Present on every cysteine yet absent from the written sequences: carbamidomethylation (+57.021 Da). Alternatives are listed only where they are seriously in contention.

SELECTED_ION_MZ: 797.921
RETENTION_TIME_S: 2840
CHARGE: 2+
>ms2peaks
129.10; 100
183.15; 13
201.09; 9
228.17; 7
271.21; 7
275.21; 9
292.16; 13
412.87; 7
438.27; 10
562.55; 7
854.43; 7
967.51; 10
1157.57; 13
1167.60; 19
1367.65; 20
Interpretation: KVAEAELTDEAYKK [fairly high, 90%]
Modified residues: none
Cleavages seen: 6 of 13
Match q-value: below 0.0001
Protein match: Foldase protein PrsA (prsA, Q04KU8)
Species: Streptococcus pneumoniae
Order not shown by the fragments: K1-V2, A3-E4, A5-E6, T8-A11
Peaks accounted for: 129.10 [y1-H2O], 201.09 [internal AE], 228.17 [b2], 271.21 [a3], 275.21 [y2], 292.16 [internal YK], 438.27 [y3], 854.43 [y7], 967.51 [y8], 1157.57 [b11], 1167.60 [y10], 1367.65 [y12]

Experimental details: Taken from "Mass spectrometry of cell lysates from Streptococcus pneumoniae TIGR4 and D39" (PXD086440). The study's record names Streptococcus pneumoniae TIGR4 and Streptococcus pneumoniae D39. Cell lysates of Streptococcus pneumoniae strains TIGR4, a TIGR4 prp deletion mutant and D39 were fractionated by size-exclusion chromatography to identify an unknown protease. Protein bands from SDS-PAGE of the collected fractions were excised and identified by LC-MS/MS. Sample conditions: strain: TIGR4; genotype: wild type; material: cell lysate; extract: size-exclusion fractions 4-5, >10 kDa, SDS-PAGE band. The proteins had been digested by trypsin. Spectra were acquired on Q Exactive HF.